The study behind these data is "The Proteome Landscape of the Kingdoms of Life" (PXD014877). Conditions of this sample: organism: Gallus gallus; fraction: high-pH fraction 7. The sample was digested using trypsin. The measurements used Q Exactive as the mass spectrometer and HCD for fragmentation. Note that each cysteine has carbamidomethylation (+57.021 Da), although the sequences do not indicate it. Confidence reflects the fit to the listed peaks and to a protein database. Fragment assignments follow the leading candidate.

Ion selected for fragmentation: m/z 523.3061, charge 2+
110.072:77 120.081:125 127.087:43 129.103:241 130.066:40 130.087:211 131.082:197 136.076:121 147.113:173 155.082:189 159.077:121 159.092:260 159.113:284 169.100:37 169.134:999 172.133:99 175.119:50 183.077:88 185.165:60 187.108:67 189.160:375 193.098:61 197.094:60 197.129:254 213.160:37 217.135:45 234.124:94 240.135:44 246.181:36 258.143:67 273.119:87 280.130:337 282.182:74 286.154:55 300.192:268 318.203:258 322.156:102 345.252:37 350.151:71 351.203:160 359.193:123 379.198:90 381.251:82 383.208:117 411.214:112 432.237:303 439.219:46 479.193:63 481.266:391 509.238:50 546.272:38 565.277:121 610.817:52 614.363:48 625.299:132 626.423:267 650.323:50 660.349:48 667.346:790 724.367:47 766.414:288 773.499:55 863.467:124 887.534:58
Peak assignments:
120.081 → F immonium
129.103 → y1-H2O
130.087 → y1-NH3
131.082 → a2
147.113 → y1
159.077 → b2
246.181 → y2
273.119 → b3
345.252 → y3
626.423 → y6
773.499 → y7
887.534 → y8
Candidates, best first:
1. SANFPALVVK 0.85
Modifications: none
Molecular formula: C49H80N12O13
Theoretical neutral mass: 1044.5968 Da
Precursor error: +0.8 ppm
Explained intensity: 17%
Bond coverage: 6 of 9
Termini: one end was not made by the enzyme
Order not shown by the fragments: S1-A2, P5-L7